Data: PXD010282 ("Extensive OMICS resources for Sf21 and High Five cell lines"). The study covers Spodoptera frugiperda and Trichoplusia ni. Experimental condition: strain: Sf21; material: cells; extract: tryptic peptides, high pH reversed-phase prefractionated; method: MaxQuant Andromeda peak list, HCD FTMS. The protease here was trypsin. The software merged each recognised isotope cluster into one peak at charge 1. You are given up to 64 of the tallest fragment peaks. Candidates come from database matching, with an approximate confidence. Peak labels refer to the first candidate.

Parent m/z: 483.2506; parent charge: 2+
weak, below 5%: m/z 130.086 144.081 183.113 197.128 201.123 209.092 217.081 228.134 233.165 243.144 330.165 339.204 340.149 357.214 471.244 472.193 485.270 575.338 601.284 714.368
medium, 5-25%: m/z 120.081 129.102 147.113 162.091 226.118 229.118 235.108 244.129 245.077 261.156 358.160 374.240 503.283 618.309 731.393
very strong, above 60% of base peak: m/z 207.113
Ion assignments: y1 +K = 147.11 | y2 +N = 261.16 | y3 +L = 374.24 | y4 +E = 503.28 | y5 +D = 618.31 | y6 +L = 731.39 | b2 +SF = 235.11 | y1-H2O = 129.10 | y1-NH3 = 130.09 | y2-H2O = 243.14 | y2-NH3 = 244.13 | y3-NH3 = 357.21 | y4-H2O = 485.27 | y5-NH3 = 601.28 | y6-NH3 = 714.37 | a2 = 207.11 | int(LD-CO) = 201.12 | int(DE-CO) = 217.08 | int(LN) = 228.13 | int(LD) = 229.12 | int(DE) = 245.08 | int(LDE-H2O) = 340.15 | int(LDE) = 358.16 | int(LDEL) = 471.24 | immonium F = 120.08
Best hit: SFLDELNK
Confidence: high
PTMs: none | Mass error: +0.1 ppm | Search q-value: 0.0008 | Neutral mass: 964.487 Da